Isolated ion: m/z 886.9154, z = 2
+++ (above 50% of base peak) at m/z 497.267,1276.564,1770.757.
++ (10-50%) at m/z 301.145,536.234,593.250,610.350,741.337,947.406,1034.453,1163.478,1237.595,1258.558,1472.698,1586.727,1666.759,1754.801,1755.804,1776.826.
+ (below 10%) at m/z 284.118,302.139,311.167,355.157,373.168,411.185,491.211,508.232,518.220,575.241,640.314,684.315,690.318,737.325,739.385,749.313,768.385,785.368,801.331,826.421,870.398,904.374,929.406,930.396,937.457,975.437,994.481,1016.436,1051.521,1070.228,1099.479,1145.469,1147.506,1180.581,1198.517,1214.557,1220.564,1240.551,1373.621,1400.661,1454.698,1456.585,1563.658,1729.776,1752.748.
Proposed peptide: EATAYGPEQSELPVNPA (0.99)
Mods: none
Theoretical neutral mass: 1771.8265 Da
Mass error: -5.8 ppm
Intensity explained: 67%
Cleavages seen: 12 of 16
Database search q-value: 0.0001
Protein: Elongation factor 1-beta (PDIGIT_LOCUS971, A0A9W4U0U8)
Protein positions: 77-93
Taxon: Periconia digitata
Order not shown by the fragments: E1-T3, E8-Q9, P16-A17
Ion assignments: 301.145 is y3 +NPA | 497.267 is y5 +PV | 610.350 is y6 +L | 739.385 is y7 +E | 826.421 is y8 +S | 1180.581 is y11 +PEQ | 1237.595 is y12 +G | 1400.661 is y13 +Y | 302.139 is b3 +EAT | 373.168 is b4 +A | 536.234 is b5 +Y | 593.250 is b6 +G | 690.318 is b7 +P | 947.406 is b9 +EQ | 1034.453 is b10 +S | 1163.478 is b11 +E | 1276.564 is b12 +L | 1373.621 is b13 +P | 1472.698 is b14 +V | 1586.727 is b15 +N | 937.457 is y9-NH3 | 1220.564 is y12-NH3 | 284.118 is b3-H2O | 355.157 is b4-H2O | 518.220 is b5-H2O | 575.241 is b6-H2O | 801.331 is b8-H2O | 929.406 is b9-H2O | 930.396 is b9-NH3 | 1016.436 is b10-H2O | 1145.469 is b11-H2O | 1258.558 is b12-H2O | 1454.698 is b14-H2O | 1666.759 is b16-NH3 | 311.167 is int. PVN | 684.315 is int. PEQSEL

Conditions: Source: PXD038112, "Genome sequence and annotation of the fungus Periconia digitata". The sample originates from Periconia digitata. Experimental condition: strain: Y3 (CNCM I-4278); material: mycelium. The digesting enzyme was trypsin. Spectra were acquired on timsTOF Pro.